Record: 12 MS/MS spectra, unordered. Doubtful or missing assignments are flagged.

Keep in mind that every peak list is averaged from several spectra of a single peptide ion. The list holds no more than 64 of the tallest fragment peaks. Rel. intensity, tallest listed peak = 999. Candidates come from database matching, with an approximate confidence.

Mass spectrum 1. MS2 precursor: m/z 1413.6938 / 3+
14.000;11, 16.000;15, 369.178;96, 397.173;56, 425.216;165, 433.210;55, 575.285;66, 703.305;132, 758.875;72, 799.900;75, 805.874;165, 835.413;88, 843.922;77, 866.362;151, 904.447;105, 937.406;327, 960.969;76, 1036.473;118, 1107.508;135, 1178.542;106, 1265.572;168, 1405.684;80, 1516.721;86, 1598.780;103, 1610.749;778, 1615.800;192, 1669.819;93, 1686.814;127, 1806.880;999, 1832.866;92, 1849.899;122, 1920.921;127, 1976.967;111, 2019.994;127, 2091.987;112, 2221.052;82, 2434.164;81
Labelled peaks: 425.22 -> y3+, 703.31 -> y5+, 866.36 -> y6+, 937.41 -> y7+, 1036.47 -> y8+, 1107.51 -> y9+, 1178.54 -> y10+, 1265.57 -> y11+, 1610.75 -> y14+, 805.87 -> y14++, 1806.88 -> y16+, 1976.97 -> y18+, 2091.99 -> y19+, 1516.72 -> b13+, 758.88 -> b13++, 1615.80 -> b14+, 1686.81 -> b15+, 843.92 -> b15++, 1849.90 -> b16+, 1920.92 -> b17+, 960.97 -> b17++, 2019.99 -> b18+, 1598.78 -> b14-NH3+, 799.90 -> b14-NH3++, 1669.82 -> b15-NH3+, 835.41 -> b15-NH3++, 1832.87 -> b16-NH3+, 1405.68 -> b26-NH3++, 433.21 -> internal PTFS, 575.29 -> internal PTFSAA
Proposed peptide: QIADDYQQALRDVVAYAVQN(+0.98)GIPVPTFSAAVAYYDSYR (prob. 90%)
Chemical formula: C192H284N48O61
Protein: 6-phosphogluconate dehydrogenase, decarboxylating (gnd, P00350)
Protein's organism: Escherichia coli
Residues the ladder does not order: Q1-V13, G21-I22, P23-V24, P25-F27, Y34-D35, S36-R38

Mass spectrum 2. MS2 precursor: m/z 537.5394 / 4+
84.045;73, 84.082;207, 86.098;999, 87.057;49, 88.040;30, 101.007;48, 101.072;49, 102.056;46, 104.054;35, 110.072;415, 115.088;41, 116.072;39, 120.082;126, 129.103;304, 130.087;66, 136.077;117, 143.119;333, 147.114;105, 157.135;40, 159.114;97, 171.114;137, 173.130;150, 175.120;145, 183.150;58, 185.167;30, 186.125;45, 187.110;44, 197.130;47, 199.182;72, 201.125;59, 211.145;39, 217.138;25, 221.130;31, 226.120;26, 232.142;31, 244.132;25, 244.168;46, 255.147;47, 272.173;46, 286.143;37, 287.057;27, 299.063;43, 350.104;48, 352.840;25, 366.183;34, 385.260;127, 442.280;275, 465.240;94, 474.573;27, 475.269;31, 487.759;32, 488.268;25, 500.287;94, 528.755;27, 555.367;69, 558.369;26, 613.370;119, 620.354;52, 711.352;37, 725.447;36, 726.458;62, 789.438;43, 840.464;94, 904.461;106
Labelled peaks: 175.12 -> y1+, 272.17 -> y2+, 385.26 -> y3+, 500.29 -> y4+, 613.37 -> y5+, 726.46 -> y6+, 475.27 -> b4+, 711.35 -> b13++, 474.57 -> b13+++, 255.15 -> y2-NH3+, 84.05 -> a1+, 197.13 -> a2+, 84.08 -> imm(K-NH3), 86.10 -> imm(L/I), 88.04 -> imm(D), 102.06 -> imm(E), 110.07 -> imm(H)
Proposed peptide: Q(-17.03)LIHSEHGKVDGHLLDLPR (prob. 90%)
Chemical formula: C95H151N29O28
Protein: Zinc chaperone YeiR (yeiR, P33030)
Protein's organism: Escherichia coli
Residues the ladder does not order: Q1-H4, S5-H13

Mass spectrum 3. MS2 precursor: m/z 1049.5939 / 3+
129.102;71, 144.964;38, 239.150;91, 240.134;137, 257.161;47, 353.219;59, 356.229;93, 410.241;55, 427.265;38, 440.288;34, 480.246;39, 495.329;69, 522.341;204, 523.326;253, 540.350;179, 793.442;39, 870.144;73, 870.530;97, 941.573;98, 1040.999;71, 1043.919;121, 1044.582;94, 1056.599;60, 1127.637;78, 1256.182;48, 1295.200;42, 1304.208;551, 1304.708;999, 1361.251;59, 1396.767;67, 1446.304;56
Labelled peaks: 870.53 -> y8+, 941.57 -> y9+, 1056.60 -> y10+, 1127.64 -> y11+, 1304.21 -> y26++, 257.16 -> b2+, 356.23 -> b3+, 427.27 -> b4+, 540.35 -> b5+, 1295.20 -> b26++, 129.10 -> y1-H2O+, 239.15 -> b2-H2O+, 240.13 -> b2-NH3+, 410.24 -> b4-NH3+, 522.34 -> b5-H2O+, 523.33 -> b5-NH3+, 1043.92 -> prec-NH3+++, 480.25 -> internal PPDAV, 1304.71 -> y26++ M+1
Proposed peptide: QKVALPPDAVLTVTLSDASLADAPSKVLAQK (prob. 90%)
Chemical formula: C140H240N36O45
Protein: Uncharacterized lipoprotein YbaY (ybaY, P77717)
Protein's organism: Escherichia coli
Residues the ladder does not order: Q1-K2, P6-L20, P24-K26, V27-K31

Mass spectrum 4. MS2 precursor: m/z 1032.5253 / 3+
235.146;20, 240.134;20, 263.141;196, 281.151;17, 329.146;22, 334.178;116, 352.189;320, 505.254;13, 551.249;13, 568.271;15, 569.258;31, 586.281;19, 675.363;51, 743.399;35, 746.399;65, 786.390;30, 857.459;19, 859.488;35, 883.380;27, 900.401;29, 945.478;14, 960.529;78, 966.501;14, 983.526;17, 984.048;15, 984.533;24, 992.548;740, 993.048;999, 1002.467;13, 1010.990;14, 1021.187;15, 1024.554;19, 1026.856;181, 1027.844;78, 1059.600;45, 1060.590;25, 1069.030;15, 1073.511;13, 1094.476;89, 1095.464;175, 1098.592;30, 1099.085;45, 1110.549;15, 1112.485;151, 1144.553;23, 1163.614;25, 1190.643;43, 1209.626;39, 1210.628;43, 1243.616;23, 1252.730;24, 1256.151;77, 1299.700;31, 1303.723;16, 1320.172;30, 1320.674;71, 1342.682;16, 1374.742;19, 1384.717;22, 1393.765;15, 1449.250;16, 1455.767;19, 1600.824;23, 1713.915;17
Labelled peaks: 505.25 -> y5+, 675.36 -> y7+, 746.40 -> y8+, 859.49 -> y9+, 960.53 -> y10+, 1059.60 -> y11+, 1190.64 -> y12+, 1303.72 -> y13+, 992.55 -> y19++, 1098.59 -> y21++, 1320.17 -> y25++, 329.15 -> b3+, 586.28 -> b5+, 900.40 -> b8+, 1112.49 -> b10+, 743.40 -> y15-NH3++, 1713.92 -> y17-NH3+, 857.46 -> y17-NH3++, 568.27 -> b5-H2O+, 569.26 -> b5-NH3+, 883.38 -> b8-NH3+, 1094.48 -> b10-H2O+, 1095.46 -> b10-NH3+, 1110.55 -> b20-NH3++, 1026.86 -> prec-NH3+++, 993.05 -> y19++ M+1, 1060.59 -> y11+ M+1, 1099.09 -> y21++ M+1, 1320.67 -> y25++ M+1
Proposed peptide: QAEKEGQEPDPRVEQALMVTIAGIAAGMR (prob. 99%)
Chemical formula: C130H219N39O44S2
Protein: Phosphoenolpyruvate carboxylase (ppc, P00864)
Protein's organism: Escherichia coli
Residues the ladder does not order: Q1-E3, G6-E8, P9-D10, P11-A16, G23-I24, A25-R29

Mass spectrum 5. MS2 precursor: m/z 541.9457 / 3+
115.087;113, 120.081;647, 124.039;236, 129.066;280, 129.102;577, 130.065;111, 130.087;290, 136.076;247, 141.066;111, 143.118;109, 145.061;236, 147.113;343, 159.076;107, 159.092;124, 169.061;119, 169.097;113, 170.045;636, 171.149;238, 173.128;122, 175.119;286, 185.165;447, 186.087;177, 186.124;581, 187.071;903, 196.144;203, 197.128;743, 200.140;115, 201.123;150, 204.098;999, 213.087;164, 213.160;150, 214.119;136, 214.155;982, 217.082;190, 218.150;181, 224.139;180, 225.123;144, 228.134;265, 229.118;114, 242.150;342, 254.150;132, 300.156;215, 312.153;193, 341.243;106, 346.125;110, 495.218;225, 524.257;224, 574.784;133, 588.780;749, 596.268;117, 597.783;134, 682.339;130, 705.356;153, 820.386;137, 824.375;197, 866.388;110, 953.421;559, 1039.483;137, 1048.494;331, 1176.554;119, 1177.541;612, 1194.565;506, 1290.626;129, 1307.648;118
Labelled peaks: 204.10 -> y2+, 242.15 -> b2+, 1194.57 -> b10+, 597.78 -> b10++, 1307.65 -> b11+, 186.09 -> y2-H2O+, 187.07 -> y2-NH3+, 300.16 -> y3-NH3+, 224.14 -> b2-H2O+, 225.12 -> b2-NH3+, 312.15 -> b3-NH3+, 682.34 -> b6-H2O+, 820.39 -> b7-NH3+, 1048.49 -> b9-NH3+, 524.26 -> b9-H2O++, 1176.55 -> b10-H2O+, 1177.54 -> b10-NH3+, 588.78 -> b10-H2O++, 1290.63 -> b11-NH3+, 214.16 -> a2+, 173.13 -> internal IS-CO, 200.14 -> internal LN-CO, 201.12 -> internal IS, 217.08 -> internal SE, 228.13 -> internal LN, 229.12 -> internal LD, 346.13 -> internal SEE, 495.22 -> internal HLDE
Proposed peptide: QISEELHLDEILNA (prob. 90%)
Chemical formula: C70H114N18O26
Protein: Flavodoxin 1 (fldA, P61949)
Protein's organism: Escherichia coli
Residues the ladder does not order: Q1-I2, S3-E10, N13-A14

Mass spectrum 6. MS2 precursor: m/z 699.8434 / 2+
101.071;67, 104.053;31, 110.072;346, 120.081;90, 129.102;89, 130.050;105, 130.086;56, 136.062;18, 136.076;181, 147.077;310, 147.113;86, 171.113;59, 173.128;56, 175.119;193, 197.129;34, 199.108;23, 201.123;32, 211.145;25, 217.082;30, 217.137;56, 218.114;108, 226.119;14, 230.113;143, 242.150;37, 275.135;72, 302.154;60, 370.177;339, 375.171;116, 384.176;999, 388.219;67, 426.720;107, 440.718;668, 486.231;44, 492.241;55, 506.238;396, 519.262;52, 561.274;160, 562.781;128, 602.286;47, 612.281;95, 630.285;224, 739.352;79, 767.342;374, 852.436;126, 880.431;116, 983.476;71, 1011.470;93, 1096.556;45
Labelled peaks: 147.08 -> y1+, 218.11 -> y2+, 275.14 -> y3+, 388.22 -> y4+, 519.26 -> y5+, 486.23 -> b4+, 630.29 -> b6+, 767.34 -> b7+, 384.18 -> b7++, 880.43 -> b8+, 440.72 -> b8++, 1011.47 -> b9+, 506.24 -> b9++, 562.78 -> b10++, 130.05 -> y1-NH3+, 375.17 -> b7-H2O++, 602.29 -> a6+, 739.35 -> a7+, 852.44 -> a8+, 983.48 -> a9+, 171.11 -> internal LG, 242.15 -> internal LGA, 302.15 -> internal MLG, 101.07 -> imm(Q), 104.05 -> imm(M), 110.07 -> imm(H)
Proposed peptide: REAEGSHIMLGAQ (prob. 99%)
Chemical formula: C57H95N19O20S
Protein: Triosephosphate isomerase (tpiA, P0A858)
Protein's organism: Escherichia coli
Residues the ladder does not order: R1-E4, G5-S6

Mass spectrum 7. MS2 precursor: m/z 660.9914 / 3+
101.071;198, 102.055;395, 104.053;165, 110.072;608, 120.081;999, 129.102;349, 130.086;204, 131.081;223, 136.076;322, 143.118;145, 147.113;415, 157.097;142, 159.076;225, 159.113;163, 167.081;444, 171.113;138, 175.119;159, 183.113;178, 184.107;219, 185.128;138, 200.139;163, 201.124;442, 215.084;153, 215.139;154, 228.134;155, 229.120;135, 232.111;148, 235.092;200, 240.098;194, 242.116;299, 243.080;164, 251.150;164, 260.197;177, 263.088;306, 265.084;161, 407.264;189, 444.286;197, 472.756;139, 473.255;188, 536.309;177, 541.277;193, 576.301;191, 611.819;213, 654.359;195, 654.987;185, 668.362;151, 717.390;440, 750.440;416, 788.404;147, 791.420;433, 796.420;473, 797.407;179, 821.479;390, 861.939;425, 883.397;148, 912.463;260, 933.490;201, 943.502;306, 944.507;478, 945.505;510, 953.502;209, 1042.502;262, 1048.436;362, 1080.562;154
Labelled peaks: 147.11 -> y1+, 541.28 -> y4+, 654.36 -> y5+, 791.42 -> y6+, 933.49 -> y8+, 1080.56 -> y9+, 576.30 -> y10++, 611.82 -> y11++, 668.36 -> y12++, 129.10 -> y1-H2O+, 130.09 -> y1-NH3+, 788.40 -> y14-NH3++, 243.08 -> b2-NH3+, 883.40 -> b8-H2O+, 101.07 -> a1+, 232.11 -> a2+, 654.99 -> prec-H2O+++, 102.06 -> imm(E), 104.05 -> imm(M), 110.07 -> imm(H), 120.08 -> imm(F)
Proposed peptide: QMEQELAAFAAHLEQHK (prob. 99%)
Chemical formula: C86H133N25O27S
Residues the ladder does not order: Q1-E5, E14-H16

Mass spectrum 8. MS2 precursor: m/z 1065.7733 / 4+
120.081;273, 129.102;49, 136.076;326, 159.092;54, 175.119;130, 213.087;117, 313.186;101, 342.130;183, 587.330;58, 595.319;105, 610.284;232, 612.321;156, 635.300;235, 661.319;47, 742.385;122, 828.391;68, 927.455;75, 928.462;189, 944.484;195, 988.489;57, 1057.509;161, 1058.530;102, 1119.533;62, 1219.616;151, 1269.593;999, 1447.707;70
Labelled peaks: 175.12 -> y1+, 595.32 -> y5+, 742.39 -> y6+, 928.46 -> y7+, 1057.51 -> y8+, 1269.59 -> y10+, 635.30 -> y10++, 944.48 -> b9+, 610.28 -> b6-NH3+, 828.39 -> b8-NH3+, 927.46 -> b9-NH3+, 213.09 -> internal PD, 342.13 -> internal PDE, 120.08 -> imm(F), 136.08 -> imm(Y), 159.09 -> imm(W), 1058.53 -> y8+ M+1
Proposed peptide: QN(+0.98)GLNVFAVPTVLLSNTPHYDTFYGGAIPDEWFSGYLR (prob. 50%); or QNGLN(+0.98)VFAVPTVLLSNTPHYDTFYGGAIPDEWFSGYLR (prob. 10%)
Positional isomers that this scan does not fully resolve.

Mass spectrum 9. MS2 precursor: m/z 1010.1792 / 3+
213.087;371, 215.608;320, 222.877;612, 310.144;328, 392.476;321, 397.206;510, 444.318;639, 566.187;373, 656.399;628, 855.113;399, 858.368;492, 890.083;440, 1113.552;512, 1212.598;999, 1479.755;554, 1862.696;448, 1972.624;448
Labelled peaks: 444.32 -> y4+, 656.40 -> y6+, 1479.76 -> y14+, 858.37 -> b7+, 1113.55 -> b10+, 1212.60 -> b11+, 213.09 -> internal PD, 397.21 -> internal PDIA
Proposed peptide: RC(+57.02)SPDELIAAVHTVATGGC(+57.02)YLTPDIAIK (prob. 60%)

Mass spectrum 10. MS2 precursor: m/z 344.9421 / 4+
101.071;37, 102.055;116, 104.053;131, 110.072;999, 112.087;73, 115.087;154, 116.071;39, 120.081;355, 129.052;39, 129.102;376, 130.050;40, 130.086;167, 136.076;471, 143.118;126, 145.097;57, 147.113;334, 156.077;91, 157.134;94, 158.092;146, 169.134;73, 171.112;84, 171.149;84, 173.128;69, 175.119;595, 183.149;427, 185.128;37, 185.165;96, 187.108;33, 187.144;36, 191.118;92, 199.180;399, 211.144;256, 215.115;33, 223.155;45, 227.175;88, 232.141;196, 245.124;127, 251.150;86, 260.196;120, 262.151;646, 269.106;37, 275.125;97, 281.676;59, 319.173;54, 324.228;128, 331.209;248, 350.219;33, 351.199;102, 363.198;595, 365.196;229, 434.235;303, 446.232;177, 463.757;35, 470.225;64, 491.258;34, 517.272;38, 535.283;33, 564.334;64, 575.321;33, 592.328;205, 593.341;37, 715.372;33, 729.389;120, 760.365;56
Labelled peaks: 175.12 -> y1+, 262.15 -> y2+, 363.20 -> y3+, 434.24 -> y4+, 535.28 -> y5+, 211.14 -> b2+, 324.23 -> b3+, 592.33 -> b5+, 729.39 -> b6+, 365.20 -> b6++, 158.09 -> y1-NH3+, 245.12 -> y2-NH3+, 517.27 -> y5-H2O+, 183.15 -> a2+, 564.33 -> a5+, 199.18 -> internal LL-CO, 223.16 -> internal HI-CO, 227.18 -> internal LL, 251.15 -> internal HI, 269.11 -> internal MH, 275.13 -> internal HH, 104.05 -> imm(M), 110.07 -> imm(H), 112.09 -> imm(R-NH3), 593.34 -> b5+ M+1
Proposed peptide: PLLMHHITATSR (prob. 99%)
Chemical formula: C60H101N19O16S
Protein: Aldehyde reductase Ahr (ahr, P27250)
Protein's organism: Escherichia coli
Residues the ladder does not order: P1-L2, M4-H5

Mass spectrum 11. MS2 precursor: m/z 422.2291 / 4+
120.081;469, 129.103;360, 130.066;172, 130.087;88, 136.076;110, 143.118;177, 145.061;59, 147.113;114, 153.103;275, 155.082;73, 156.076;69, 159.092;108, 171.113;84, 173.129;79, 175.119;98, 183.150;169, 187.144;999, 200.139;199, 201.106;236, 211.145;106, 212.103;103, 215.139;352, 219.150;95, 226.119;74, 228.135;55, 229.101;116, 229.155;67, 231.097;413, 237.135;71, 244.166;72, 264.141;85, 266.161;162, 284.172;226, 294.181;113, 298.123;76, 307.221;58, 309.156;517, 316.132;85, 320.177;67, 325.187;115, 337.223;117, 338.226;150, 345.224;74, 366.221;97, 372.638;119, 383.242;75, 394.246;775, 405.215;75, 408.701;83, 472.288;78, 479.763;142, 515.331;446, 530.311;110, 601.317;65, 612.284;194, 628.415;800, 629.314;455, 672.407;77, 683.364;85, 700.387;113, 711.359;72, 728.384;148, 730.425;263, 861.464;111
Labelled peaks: 147.11 -> y1+, 284.17 -> y2+, 383.24 -> y3+, 530.31 -> y4+, 215.14 -> y5+++, 730.43 -> y6+, 861.46 -> y7+, 479.76 -> y8++, 320.18 -> y8+++, 629.31 -> b5+, 728.38 -> b6+, 129.10 -> y1-H2O+, 130.09 -> y1-NH3+, 266.16 -> y2-H2O+, 612.28 -> b5-NH3+, 711.36 -> b6-NH3+, 601.32 -> a5+, 700.39 -> a6+, 298.12 -> internal PMS-H2O, 316.13 -> internal PMS, 120.08 -> imm(F), 159.09 -> imm(W)
Proposed peptide: QRTWGVPMSLFVHK (prob. 99%)
Chemical formula: C78H120N22O18S
Protein: Isoleucine--tRNA ligase (ileS, P00956)
Protein's organism: Escherichia coli
Residues the ladder does not order: Q1-G5

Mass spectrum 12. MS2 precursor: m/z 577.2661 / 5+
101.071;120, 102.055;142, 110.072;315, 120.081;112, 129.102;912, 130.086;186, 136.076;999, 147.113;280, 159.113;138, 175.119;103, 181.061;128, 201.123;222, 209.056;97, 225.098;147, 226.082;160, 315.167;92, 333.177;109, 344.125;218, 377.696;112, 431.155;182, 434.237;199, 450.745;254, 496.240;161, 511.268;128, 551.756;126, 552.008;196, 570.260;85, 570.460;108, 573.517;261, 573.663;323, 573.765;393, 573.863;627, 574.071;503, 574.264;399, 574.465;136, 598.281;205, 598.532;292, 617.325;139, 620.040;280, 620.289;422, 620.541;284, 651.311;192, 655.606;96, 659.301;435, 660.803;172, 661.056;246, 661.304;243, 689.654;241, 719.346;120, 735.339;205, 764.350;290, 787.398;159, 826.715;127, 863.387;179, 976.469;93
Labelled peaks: 147.11 -> y1+, 333.18 -> y3+, 496.24 -> y4+, 659.30 -> y5+, 787.40 -> y6+, 450.75 -> y7++, 719.35 -> y12++, 976.47 -> y16++, 651.31 -> y16+++, 689.65 -> y17+++, 735.34 -> y18+++, 764.35 -> y19+++, 129.10 -> y1-H2O+, 130.09 -> y1-NH3+, 315.17 -> y3-H2O+, 225.10 -> b2-H2O+, 226.08 -> b2-NH3+, 574.26 -> b5-H2O+, 101.07 -> a1+, 573.66 -> prec-H2O^5, 573.86 -> prec-NH3^5, 102.06 -> imm(E), 110.07 -> imm(H), 136.08 -> imm(Y), 574.07 -> prec-NH3^5 M+1
Proposed peptide: QNYSVSHN(+0.98)GRWDYGTSELKYYGEK (prob. 85%)
Chemical formula: C128H180N34O43
Protein: Colicin I receptor (cirA, P17315)
Protein's organism: Escherichia coli
Residues the ladder does not order: Q1-V5, G9-D12, Y13-E17, G22-E23

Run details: Material from Escherichia coli was analysed. The peptide ions were fragmented by HCD.